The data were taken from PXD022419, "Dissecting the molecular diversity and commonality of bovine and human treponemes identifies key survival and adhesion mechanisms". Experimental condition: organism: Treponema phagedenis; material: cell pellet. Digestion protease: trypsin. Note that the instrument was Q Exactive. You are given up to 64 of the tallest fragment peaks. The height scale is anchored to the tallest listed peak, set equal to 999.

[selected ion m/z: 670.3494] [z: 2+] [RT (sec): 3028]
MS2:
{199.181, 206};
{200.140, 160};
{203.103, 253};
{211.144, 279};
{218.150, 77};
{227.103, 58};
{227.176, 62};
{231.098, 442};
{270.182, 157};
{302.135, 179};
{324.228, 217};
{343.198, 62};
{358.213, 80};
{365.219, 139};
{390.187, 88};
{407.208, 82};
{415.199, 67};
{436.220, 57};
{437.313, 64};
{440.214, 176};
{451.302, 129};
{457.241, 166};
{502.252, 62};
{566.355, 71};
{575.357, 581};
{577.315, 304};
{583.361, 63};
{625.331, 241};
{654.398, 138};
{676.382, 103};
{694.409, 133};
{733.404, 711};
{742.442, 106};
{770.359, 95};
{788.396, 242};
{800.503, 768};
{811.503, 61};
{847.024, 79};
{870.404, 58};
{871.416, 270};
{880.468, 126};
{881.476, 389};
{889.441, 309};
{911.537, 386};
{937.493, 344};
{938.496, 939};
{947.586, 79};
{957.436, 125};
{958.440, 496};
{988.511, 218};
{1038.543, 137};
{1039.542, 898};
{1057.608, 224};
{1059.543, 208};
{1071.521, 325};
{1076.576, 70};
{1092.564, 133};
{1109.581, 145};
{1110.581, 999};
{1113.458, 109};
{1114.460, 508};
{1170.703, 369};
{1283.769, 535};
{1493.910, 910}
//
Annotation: 870.404 [y_8], 957.436 [y_9 +S], 270.182 [b_3 +AVV]
Putative peptide: AVVLSTGTFMEGK [0.90]
Molecular formula: C59H98N14O19S
Calculated mass: 1338.6853 Da
Precursor mass error: -0.8 ppm
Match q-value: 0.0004
Source protein: tRNA uridine 5-carboxymethylaminomethyl modification enzyme MnmG (mnmG, A0A0B7H0N6)
Order not fixed by the main ion series: A1-V3, T6-K13
Likely also present: TEATGFGVAVTMR [z=2] - 231.098 [b_2], 302.135 [b_3], 407.208 [y_3], 577.315 [y_5], 676.382 [y_6], 733.404 [y_7], 880.468 [y_8], 937.493 [y_9], 1038.543 [y_10], 1109.581 [y_11]